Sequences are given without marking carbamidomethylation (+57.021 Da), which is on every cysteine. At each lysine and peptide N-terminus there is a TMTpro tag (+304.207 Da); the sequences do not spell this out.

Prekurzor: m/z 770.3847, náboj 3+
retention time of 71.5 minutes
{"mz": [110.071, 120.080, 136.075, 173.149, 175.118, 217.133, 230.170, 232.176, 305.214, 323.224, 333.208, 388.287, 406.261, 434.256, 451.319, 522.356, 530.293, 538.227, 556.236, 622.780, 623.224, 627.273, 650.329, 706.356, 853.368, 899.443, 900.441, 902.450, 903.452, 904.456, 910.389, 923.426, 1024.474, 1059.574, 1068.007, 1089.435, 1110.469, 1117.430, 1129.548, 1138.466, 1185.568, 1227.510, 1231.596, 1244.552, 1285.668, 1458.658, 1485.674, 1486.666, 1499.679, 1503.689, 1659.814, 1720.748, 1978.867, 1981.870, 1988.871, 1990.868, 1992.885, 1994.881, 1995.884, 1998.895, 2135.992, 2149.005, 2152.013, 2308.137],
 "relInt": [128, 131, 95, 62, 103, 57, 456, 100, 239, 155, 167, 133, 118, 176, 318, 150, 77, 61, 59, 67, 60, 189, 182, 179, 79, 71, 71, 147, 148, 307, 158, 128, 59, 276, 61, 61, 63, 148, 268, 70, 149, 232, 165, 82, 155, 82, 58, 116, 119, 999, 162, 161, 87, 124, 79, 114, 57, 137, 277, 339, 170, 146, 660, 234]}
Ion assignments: no ion series assigned
Best hit: none found
Measured neutral mass: 2308.132 Da

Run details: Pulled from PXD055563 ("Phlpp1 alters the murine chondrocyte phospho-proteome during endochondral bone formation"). The sample is from Mus musculus. Recorded for this sample: material: chondrocytes; extract: total protein (unenriched); fraction: 10. Enzyme used for proteolysis: trypsin. Instrument: Orbitrap Fusion Lumos.